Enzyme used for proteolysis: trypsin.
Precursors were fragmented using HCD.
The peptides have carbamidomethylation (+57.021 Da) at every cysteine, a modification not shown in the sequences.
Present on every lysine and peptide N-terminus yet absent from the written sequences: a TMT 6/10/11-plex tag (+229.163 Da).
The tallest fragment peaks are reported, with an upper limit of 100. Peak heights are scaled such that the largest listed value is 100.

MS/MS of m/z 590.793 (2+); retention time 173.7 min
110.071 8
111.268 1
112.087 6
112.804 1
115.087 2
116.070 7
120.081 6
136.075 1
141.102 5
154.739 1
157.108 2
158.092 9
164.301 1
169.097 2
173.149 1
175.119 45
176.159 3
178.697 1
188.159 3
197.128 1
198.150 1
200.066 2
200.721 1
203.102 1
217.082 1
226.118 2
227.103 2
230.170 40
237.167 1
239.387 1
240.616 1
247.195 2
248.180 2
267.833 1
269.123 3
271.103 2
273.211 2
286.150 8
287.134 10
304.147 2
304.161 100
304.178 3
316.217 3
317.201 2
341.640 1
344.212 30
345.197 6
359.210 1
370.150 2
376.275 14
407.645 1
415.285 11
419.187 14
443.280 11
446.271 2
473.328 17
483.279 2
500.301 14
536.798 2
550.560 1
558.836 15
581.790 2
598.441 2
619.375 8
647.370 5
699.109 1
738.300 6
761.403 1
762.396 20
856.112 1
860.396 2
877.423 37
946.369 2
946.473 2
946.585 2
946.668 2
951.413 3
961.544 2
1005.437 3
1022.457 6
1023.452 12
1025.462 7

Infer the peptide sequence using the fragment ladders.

The 2+ precursor at m/z 590.793 corresponds to a neutral mass of 1179.571 Da.

y ions, from the C-terminus, starting at water plus a proton (19.018):
y1 175.119: +156.101 = R
y2 304.161: +129.042 = E
y3 419.187: +115.026 = D
y ion 738.300: +319.113 = an unread stretch
From: last y ion; to: whole peptide (MH+); difference: 442.28 = a gap, perhaps G + R, or N + V, after taking off the terminal +229.16

b ions: N-terminus first, starting mass one proton (1.007):
b1 344.212: +343.205 = N with the terminal +229.16
b2 443.280: +99.068 = V
b3 500.301: +57.021 = G
b4 647.370: +147.069 = F
b5 762.396: +115.026 = D
b6 877.423: +115.027 = D
Last b ion to whole peptide (MH+, less water): 285.15 = a gap, perhaps E + R, or V + W

This spectrum was matched to NVGFDDER, which has a computed mass of 1179.572 Da.

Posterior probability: 0.99
Peak annotations: 112.087 = imm(R-17); 120.081 = imm(F); 157.108 = y1-18; 158.092 = y1-17; 175.119 = y1; 230.170 = intact tag; 286.150 = y2-18; 287.134 = y2-17; 304.161 = y2; 316.217 = a1; 344.212 = b1; 415.285 = a2; 419.187 = y3; 443.280 = b2; 483.279 = b3-17; 500.301 = b3; 581.790 = parent-18(2+); 619.375 = a4; 647.370 = b4; 738.300 = y6; 762.396 = b5; 860.396 = b6-17; 877.423 = b6